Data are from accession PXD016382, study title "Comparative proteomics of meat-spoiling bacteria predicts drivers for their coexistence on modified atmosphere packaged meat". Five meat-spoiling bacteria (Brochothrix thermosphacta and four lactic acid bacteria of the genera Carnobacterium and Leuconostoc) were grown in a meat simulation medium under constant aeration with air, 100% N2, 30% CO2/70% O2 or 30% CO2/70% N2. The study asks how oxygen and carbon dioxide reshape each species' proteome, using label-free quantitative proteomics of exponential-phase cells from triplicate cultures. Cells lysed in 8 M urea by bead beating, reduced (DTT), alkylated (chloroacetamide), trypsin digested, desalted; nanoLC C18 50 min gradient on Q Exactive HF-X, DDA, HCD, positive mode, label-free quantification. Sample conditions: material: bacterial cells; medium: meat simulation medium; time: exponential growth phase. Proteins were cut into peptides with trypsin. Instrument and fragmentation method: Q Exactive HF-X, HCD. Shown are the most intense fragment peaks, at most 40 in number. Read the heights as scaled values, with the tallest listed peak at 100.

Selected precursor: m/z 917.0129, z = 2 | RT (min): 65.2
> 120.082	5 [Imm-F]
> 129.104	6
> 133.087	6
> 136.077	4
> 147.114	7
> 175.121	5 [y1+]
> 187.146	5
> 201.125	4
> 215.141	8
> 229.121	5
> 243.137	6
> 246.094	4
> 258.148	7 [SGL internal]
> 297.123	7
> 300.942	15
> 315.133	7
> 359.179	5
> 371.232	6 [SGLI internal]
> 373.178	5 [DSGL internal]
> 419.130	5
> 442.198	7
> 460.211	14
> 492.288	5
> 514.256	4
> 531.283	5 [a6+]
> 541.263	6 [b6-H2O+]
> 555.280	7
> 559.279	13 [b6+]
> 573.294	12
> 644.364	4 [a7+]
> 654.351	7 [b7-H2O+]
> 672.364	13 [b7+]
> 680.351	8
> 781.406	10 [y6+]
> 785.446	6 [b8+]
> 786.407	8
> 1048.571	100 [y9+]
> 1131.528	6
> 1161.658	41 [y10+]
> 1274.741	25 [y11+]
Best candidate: VSDSGLILPAVSFGLW[Oxidation]R
Est. probability: 35%